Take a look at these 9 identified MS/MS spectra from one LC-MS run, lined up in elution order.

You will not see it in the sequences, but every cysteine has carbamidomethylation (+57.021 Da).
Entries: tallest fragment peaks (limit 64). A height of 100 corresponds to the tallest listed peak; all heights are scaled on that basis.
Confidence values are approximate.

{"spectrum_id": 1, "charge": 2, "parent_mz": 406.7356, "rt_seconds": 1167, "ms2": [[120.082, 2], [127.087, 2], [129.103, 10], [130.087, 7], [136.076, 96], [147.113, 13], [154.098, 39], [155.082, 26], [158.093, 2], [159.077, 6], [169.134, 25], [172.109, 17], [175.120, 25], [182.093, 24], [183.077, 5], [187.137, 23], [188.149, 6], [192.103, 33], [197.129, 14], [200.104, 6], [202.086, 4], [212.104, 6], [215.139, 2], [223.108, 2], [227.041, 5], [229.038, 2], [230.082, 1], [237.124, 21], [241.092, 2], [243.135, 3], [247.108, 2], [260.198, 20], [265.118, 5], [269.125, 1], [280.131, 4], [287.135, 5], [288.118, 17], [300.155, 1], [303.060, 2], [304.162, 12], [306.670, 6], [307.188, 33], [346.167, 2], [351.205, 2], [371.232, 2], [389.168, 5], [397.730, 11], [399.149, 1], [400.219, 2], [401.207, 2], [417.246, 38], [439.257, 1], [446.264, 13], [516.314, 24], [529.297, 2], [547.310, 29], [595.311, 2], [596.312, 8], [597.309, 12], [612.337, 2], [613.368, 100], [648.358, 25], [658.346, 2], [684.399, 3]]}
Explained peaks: y1 +R = 175.120, y2 +E = 304.162, y3 +I = 417.246, y4 +V = 516.314, y5 +P = 613.368, y5^2 = 307.188, y6 +A = 684.399, b2 +QA = 200.104, y1-NH3 = 158.093, y2-NH3 = 287.135, y3-NH3 = 400.219, b2-H2O = 182.093, b2-NH3 = 183.077, b3-NH3 = 280.131, a2 = 172.109, p-H2O^2 = 397.730, internal-PVIE = 439.257
Candidate: QAPVIER
Probability correct: 0.99
Calculated monoisotopic mass: 811.4552 Da
Share of listed intensity explained: 38%
From protein: RNA polymerase sigma factor RpoD (rpoD, Q57C32)
Protein's organism: Brucella abortus
Stretches of unproven order: none

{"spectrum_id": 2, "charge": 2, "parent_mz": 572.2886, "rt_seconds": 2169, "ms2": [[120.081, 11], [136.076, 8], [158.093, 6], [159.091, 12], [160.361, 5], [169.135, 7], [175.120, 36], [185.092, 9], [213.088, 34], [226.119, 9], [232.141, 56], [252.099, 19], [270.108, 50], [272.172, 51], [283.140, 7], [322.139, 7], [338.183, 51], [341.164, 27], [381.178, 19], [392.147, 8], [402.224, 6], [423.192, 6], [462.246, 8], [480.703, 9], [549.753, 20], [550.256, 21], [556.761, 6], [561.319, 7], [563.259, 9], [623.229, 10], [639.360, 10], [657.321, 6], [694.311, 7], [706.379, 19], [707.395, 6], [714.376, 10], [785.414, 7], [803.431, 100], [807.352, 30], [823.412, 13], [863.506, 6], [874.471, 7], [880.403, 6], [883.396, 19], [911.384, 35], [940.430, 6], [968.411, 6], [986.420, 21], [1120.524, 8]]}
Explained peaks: y6 = 706.379, y7 +P = 803.431, y7^2 = 402.224, y8 +A = 874.471, b2 +DP = 213.088, b3 +G = 270.108, y7-H2O = 785.414, b3-H2O = 252.099, a2 = 185.092, internal-PGA = 226.119, internal-PPAD = 381.178, immonium Y = 136.076
Candidate: DPGAPPADYIK
Probability correct: 0.90
Calculated monoisotopic mass: 1142.5608 Da
Share of listed intensity explained: 34%
From protein: IdhA, myo-inositol 2-dehydrogenase (idhA, Q578J6)
Protein's organism: Brucella abortus
Stretches of unproven order: D1-P2, P6-K11

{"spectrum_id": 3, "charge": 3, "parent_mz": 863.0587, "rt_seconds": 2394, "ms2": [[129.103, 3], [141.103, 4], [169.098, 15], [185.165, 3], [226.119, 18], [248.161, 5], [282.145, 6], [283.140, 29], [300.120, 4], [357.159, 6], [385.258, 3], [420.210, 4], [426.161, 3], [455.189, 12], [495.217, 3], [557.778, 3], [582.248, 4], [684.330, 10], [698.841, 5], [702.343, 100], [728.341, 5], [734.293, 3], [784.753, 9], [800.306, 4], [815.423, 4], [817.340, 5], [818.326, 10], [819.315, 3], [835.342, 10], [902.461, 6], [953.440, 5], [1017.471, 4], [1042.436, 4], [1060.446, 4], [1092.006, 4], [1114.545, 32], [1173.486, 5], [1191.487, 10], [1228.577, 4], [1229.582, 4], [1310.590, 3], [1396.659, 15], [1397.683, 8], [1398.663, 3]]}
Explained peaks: y2 +TK = 248.161, y4 +GD = 420.210, y7 +PGQ = 702.343, y8 +I = 815.423, y9 +S = 902.461, y10 +D = 1017.471, y11 +P = 1114.545, y11^2 = 557.778, y12 +N = 1228.577, y14 +PA = 1396.659, y14^2 = 698.841, b8 = 734.293, b9 +T = 835.342, b11 +PQ = 1060.446, b12 +M = 1191.487, y1-H2O = 129.103, y7-H2O = 684.330, b9-H2O = 817.340, b9-NH3 = 818.326, b11-H2O = 1042.436, b12-H2O = 1173.486, internal-PA-CO = 141.103, internal-PA = 169.098, internal-PQ = 226.119, internal-PAN = 283.140, internal-PDS = 300.120, internal-PQM = 357.159, internal-PGQGD = 455.189, internal-PANPD = 495.217, internal-PANPDS = 582.248, y12 13C = 1229.582
Candidate: QASSSTGDTPQMPANPDSIPGQGDTK
Probability correct: 0.90
Calculated monoisotopic mass: 2586.1504 Da
Share of listed intensity explained: 85%
From protein: Membrane protein insertase YidC (yidC, Q576U0)
Protein's organism: Brucella abortus
Stretches of unproven order: Q1-D8, P10-Q11, P13-A14, P20-Q22, G23-D24, T25-K26

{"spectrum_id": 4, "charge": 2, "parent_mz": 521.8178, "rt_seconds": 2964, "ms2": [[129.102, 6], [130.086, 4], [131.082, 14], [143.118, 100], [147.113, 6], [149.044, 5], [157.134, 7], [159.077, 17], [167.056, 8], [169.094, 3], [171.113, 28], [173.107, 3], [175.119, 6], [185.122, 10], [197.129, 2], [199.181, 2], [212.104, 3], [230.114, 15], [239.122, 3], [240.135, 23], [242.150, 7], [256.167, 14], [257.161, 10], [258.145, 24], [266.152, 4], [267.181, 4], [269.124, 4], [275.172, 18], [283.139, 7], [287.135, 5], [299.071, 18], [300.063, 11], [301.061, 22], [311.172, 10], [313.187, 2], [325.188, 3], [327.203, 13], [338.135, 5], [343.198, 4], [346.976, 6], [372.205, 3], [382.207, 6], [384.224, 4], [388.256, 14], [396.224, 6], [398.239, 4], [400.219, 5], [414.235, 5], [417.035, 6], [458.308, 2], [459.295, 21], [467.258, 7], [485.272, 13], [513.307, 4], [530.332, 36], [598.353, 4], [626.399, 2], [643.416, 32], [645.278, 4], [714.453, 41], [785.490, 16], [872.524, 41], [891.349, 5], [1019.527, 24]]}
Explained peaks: y1 +K = 147.113, y2 +Q = 275.172, y3 +I = 388.256, y4 +A = 459.295, y5 +A = 530.332, y6 +L = 643.416, y7 +A = 714.453, y8 +A = 785.490, y9 +S = 872.524, b2 +GI = 171.113, b3 +S = 258.145, b5 +AA = 400.219, b6 +L = 513.307, y1-H2O = 129.102, y1-NH3 = 130.086, y2-H2O = 257.161, b3-H2O = 240.135, b4-H2O = 311.172, b5-H2O = 382.207, a2 = 143.118, internal-SA-CO = 131.082, internal-SA = 159.077, internal-SAA-H2O = 212.104, internal-SAA = 230.114, internal-IQ = 242.150, internal-AAL = 256.167, internal-AIQ = 313.187, internal-AALA = 327.203, internal-ISAA = 343.198, internal-AAIQ = 384.224
Candidate: GISAALAAIQK
Probability correct: 0.99
Calculated monoisotopic mass: 1041.6182 Da
Share of listed intensity explained: 70%
From protein: Uncharacterized protein (BruAb1_0078, Q57FT8)
Protein's organism: Brucella abortus
Stretches of unproven order: G1-I2

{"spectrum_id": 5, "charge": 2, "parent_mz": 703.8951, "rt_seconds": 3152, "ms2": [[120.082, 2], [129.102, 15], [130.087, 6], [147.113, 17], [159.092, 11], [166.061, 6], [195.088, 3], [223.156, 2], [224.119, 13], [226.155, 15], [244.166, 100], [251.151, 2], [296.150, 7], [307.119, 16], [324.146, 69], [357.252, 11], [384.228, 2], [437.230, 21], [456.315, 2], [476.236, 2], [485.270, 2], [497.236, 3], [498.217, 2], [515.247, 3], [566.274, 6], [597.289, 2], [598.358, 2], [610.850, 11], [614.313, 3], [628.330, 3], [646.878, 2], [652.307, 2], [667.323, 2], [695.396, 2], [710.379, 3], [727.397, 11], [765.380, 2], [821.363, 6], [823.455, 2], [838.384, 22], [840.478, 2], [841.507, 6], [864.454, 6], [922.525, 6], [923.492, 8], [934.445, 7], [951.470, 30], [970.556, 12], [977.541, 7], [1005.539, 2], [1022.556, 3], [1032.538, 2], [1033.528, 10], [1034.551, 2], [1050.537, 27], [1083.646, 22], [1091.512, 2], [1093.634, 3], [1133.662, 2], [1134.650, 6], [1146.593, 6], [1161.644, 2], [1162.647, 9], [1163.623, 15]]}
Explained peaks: y1 +K = 147.113, y2 +P = 244.166, y3 +I = 357.252, y4 +V = 456.315, y8 = 841.507, y9 +E = 970.556, y10 +I = 1083.646, y11^2 +H = 610.850, b2 +WH = 324.146, b3 +I = 437.230, b4 +E = 566.274, b5 +T = 667.323, b7 +GN = 838.384, b8 +I = 951.470, b8^2 = 476.236, b9 +V = 1050.537, b10 +I = 1163.623, y1-H2O = 129.102, y1-NH3 = 130.087, y2-H2O = 226.155, b7-NH3 = 821.363, b8-NH3 = 934.445, b9-H2O = 1032.538, b10-NH3 = 1146.593, a2 = 296.150, internal-HI-CO = 223.156, internal-HI = 251.151, internal-GNIV = 384.228, immonium W = 159.092
Candidate: WHIETGNIVIPK
Probability correct: 0.99
Calculated monoisotopic mass: 1405.7718 Da
Share of listed intensity explained: 75%
From protein: Oxidoreductase, aldo/keto reductase family (BruAb2_0178, Q579R2)
Protein's organism: Brucella abortus
Stretches of unproven order: G6-N7

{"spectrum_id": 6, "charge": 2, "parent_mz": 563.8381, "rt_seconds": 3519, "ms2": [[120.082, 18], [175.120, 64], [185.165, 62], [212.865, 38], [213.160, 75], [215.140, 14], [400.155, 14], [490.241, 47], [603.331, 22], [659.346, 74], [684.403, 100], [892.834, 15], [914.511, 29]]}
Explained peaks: y1 +R = 175.120, y6 = 684.403, y8 +MV = 914.511, b2 +VL = 213.160, a2 = 185.165
Candidate: VLMVPAELVR
Probability correct: 0.90
Calculated monoisotopic mass: 1125.6580 Da
Share of listed intensity explained: 58%
From protein: Cyclic nucleotide-binding protein (BruAb2_0880, Q577B6)
Protein's organism: Brucella abortus
Stretches of unproven order: V1-L2, M3-V4, P5-V9

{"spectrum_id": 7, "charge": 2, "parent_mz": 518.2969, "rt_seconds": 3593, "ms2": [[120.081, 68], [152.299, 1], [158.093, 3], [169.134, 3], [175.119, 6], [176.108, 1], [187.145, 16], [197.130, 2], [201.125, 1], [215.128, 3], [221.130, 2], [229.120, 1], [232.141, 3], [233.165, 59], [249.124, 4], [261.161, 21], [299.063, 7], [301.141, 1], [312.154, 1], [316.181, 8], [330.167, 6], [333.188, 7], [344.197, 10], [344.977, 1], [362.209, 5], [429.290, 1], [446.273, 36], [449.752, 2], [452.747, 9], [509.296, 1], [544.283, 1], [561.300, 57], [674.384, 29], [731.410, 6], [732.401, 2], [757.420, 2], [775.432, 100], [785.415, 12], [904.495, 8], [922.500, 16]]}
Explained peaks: y1 +R = 175.119, y2 +G = 232.141, y3 +T = 333.188, y4 +L = 446.273, y5 +D = 561.300, y6 +I = 674.384, y7 +T = 775.432, y8 +F = 922.500, b2 +LF = 261.161, b3 +T = 362.209, y1-NH3 = 158.093, y4-NH3^2 = 215.128, y7-H2O = 757.420, y8-H2O = 904.495, y8-H2O^2 = 452.747, b3-H2O = 344.197, a2 = 233.165, p-H2O^2 = 509.296, internal-ID-CO = 201.125, internal-FT-CO = 221.130, internal-ID = 229.120, internal-FT = 249.124, internal-TID-H2O = 312.154, internal-TID = 330.167, immonium F = 120.081
Candidate: LFTIDLTGR
Probability correct: 0.99
Calculated monoisotopic mass: 1034.5760 Da
Share of listed intensity explained: 87%
From protein: Tol-Pal system protein TolB (tolB, Q57BI3)
Protein's organism: Brucella abortus
Stretches of unproven order: none

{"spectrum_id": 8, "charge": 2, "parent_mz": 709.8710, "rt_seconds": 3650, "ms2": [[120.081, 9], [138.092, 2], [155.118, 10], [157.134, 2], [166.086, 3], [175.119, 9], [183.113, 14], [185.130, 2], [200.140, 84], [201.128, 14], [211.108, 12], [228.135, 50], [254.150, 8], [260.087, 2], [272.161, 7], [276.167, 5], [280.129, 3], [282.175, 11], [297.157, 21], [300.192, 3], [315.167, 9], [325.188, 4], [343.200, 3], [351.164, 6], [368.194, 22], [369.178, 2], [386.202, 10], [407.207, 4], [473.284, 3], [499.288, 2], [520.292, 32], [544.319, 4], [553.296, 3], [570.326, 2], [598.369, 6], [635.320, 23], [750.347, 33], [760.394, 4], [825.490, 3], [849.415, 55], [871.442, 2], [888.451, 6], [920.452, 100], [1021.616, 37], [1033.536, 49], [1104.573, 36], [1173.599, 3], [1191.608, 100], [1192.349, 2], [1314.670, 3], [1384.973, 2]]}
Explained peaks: y1 +R = 175.119, y2 +T = 276.167, y3 +M = 407.207, y4 +I = 520.292, y5 +D = 635.320, y6 +D = 750.347, y7 +V = 849.415, y8 +A = 920.452, y9 +L = 1033.536, y10 +A = 1104.573, y11 +S = 1191.608, b2 +NL = 228.135, b3 +S = 315.167, b4 +A = 386.202, b5 +L = 499.288, b6 +A = 570.326, y11-H2O = 1173.599, b2-NH3 = 211.108, b3-H2O = 297.157, b4-H2O = 368.194, b4-NH3 = 369.178, b6-NH3 = 553.296, a2 = 200.140, internal-AL-CO = 157.134, internal-AL = 185.130, internal-LSA-H2O = 254.150, internal-LSA = 272.161, internal-SALA = 343.200
Candidate: NLSALAVDDIMTR
Probability correct: 0.99
Calculated monoisotopic mass: 1417.7235 Da
Share of listed intensity explained: 82%
From protein: Sugar isomerase, KpsF/GutQ (BruAb2_0073, Q57A10)
Protein's organism: Brucella abortus
Stretches of unproven order: N1-L2
Probable second peptide in the scan: LSVVPVQVPALAAR/2 at m/z 710.44, with b3 = 300.192, y6 = 598.369, y8 = 825.490, y10 = 1021.616

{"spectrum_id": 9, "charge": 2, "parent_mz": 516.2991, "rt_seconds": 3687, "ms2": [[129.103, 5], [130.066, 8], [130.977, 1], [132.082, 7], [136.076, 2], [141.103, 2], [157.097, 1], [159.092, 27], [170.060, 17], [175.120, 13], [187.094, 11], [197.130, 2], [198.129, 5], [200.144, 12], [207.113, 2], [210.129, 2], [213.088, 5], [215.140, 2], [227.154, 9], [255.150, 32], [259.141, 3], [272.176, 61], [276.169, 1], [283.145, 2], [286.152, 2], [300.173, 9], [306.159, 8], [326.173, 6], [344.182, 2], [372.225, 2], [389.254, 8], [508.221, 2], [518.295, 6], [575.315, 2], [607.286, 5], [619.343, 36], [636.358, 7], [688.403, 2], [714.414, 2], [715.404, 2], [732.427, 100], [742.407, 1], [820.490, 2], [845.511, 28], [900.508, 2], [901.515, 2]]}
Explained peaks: y1 +R = 175.120, y2 +T = 276.169, y3 +L = 389.254, y4 +E = 518.295, y5 +T = 619.343, y6 +L = 732.427, y7 +I = 845.511, b2 +WI = 300.173, y2-NH3 = 259.141, y3-NH3 = 372.225, y6-H2O = 714.414, y6-NH3 = 715.404, a2 = 272.176, internal-LT-H2O = 197.130, internal-LT = 215.140, internal-LTE-H2O = 326.173, internal-LTE = 344.182, immonium W = 159.092
Candidate: WILTELTR
Probability correct: 0.99
Calculated monoisotopic mass: 1030.5811 Da
Share of listed intensity explained: 67%
From protein: Valine--tRNA ligase (valS, Q57DG5)
Protein's organism: Brucella abortus
Stretches of unproven order: none

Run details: Sampled organism(s): Brucella abortus. Cells were washed, sonicated in lysis buffer, then proteins were reduced, alkylated and trypsin-digested in solution. Nano-LC C18, 195 min gradient, Q Exactive HF, data-dependent top-15 HCD, label-free quantification with Proteome Discoverer/SEQUEST. Experimental condition: strain: 104-M; material: cells. Proteolysis: trypsin.